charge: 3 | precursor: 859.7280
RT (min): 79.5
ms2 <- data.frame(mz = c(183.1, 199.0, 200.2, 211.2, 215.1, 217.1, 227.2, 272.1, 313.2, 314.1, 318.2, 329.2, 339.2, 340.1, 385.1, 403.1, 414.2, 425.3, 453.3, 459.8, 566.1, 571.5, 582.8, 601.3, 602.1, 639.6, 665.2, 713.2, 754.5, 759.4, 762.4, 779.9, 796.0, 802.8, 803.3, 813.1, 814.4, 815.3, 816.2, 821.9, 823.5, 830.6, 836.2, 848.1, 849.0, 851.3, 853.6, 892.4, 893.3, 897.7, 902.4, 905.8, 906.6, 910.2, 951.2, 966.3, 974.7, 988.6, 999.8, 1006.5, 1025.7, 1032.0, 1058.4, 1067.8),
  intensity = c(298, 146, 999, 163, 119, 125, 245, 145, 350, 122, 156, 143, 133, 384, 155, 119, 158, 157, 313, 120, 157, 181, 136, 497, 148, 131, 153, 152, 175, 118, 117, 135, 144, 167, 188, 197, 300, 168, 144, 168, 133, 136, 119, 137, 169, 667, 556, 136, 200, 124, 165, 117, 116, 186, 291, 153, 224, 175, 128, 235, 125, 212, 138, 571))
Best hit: AQIMADELFSSHTDLDSDPELDK
How sure: confident, 99%
Modified residues: none
Calculated monoisotopic mass: 2576.1588 Da
Mass error: +1.3 ppm
Matched intensity: 35%
Protein: Nuclear pore complex protein Nup133 (Nup133, Q8R0G9)
Position in protein: 536-558
Taxon: Mus musculus
Residues the ladder does not order: A1-Q2, S10-L15, S17-D18, P19-K23
Annotated peaks:
601.3 y5
803.3 y7 +SD
779.9 y14^2+
853.6 y15^2+ +F
910.2 y16^2+ +L
974.7 y17^2+ +E
1032.0 y18^2+ +D
1067.8 y19^2+ +A
200.2 b2 +AQ
313.2 b3 +I
759.4 b7
830.6 b15^2+
183.1 b2-17
602.1 y5 M+1

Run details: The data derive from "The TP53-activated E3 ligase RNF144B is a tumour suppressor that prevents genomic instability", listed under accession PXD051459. This sample is of Mus musculus origin. Proteins were subjected to digestion with trypsin. Fragment spectra were generated by HCD and measured on Orbitrap Eclipse. Fragment masses are of low resolution, good to about 0.5 m/z.